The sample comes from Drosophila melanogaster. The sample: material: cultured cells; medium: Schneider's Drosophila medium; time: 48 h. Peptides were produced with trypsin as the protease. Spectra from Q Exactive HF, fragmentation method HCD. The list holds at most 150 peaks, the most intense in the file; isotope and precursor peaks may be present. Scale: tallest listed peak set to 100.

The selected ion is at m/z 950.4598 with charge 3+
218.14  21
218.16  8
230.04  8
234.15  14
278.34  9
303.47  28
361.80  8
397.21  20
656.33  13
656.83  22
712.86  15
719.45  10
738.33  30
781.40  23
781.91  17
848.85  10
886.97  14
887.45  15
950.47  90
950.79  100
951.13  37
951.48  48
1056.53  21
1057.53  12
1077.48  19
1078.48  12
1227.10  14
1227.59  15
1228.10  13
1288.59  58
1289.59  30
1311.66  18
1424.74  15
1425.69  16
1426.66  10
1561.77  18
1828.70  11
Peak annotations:
234.15 → y2
397.21 → y3
738.33 → y6
1077.48 → y9
1288.59 → y11
1311.66 → b11
656.33 → b11 2+
1424.74 → b12
712.86 → b12 2+
1561.77 → b13
781.40 → b13 2+
1056.53 → b18 2+
1227.10 → b21 2+
1078.48 → y9 isotope
1227.59 → b21 2+ isotope
1228.10 → b21 2+ 2nd isotope
1289.59 → y11 isotope
Rank 1: RIAVENFSQHELHPNPNQPEDYSK
Confidence: 0.90
Other contenders: nothing close
Modifications: none | Mass error: +1.6 ppm | Matched intensity: 41% | Backbone bonds with an ion: 7 of 23 | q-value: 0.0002 | Protein match: Queuosine 5'-phosphate N-glycosylase/hydrolase (Dmel\CG9752, Q9W2I2) | Residues: 44-67 | Species: Drosophila melanogaster | Residues whose order the peaks leave open: R1-E11, P14-N15, P16-Q18, P19-D21, S23-K24